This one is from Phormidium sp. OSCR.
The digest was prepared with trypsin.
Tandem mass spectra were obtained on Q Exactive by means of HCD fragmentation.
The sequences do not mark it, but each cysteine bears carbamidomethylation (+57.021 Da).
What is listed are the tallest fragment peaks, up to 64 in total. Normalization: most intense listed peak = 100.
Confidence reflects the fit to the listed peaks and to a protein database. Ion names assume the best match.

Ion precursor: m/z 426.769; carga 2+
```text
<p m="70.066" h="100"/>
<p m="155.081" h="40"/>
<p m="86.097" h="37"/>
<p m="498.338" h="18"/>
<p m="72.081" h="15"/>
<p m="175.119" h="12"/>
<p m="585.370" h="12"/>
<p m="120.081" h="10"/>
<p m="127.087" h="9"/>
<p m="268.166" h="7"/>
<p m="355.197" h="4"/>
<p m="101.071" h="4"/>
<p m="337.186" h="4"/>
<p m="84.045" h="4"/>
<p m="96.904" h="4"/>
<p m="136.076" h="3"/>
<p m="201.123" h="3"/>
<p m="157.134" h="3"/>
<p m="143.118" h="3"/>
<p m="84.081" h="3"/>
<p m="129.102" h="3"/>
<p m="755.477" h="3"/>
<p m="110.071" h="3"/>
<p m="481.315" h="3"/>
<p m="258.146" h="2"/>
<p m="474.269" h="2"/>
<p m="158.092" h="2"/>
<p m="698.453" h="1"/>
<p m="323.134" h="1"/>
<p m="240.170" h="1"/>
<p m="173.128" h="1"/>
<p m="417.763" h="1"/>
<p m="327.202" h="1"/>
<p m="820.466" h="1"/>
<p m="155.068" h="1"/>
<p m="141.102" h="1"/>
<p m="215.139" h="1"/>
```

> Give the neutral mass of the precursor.
The m/z less the proton mass (1.00728), all multiplied by 2, is 851.523 Da.

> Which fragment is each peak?
y1: 175.119
y4: 498.338
y5: 585.370
y6: 698.453
y7: 755.477
b2: 155.081
b3: 268.166
b4: 355.197
y1-NH3: 158.092
y4-NH3: 481.315
b4-H2O: 337.186
a2: 127.087
a3: 240.170
a4: 327.202
precursor-H2O++: 417.763
int LS-CO: 173.128
int LS: 201.123
int GLS: 258.146
P immonium: 70.066
L/I immonium: 86.097

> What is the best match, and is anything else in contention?
PGLSPLLR
Conf.: almost certain, 99%

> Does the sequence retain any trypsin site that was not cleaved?
Zero missed sites.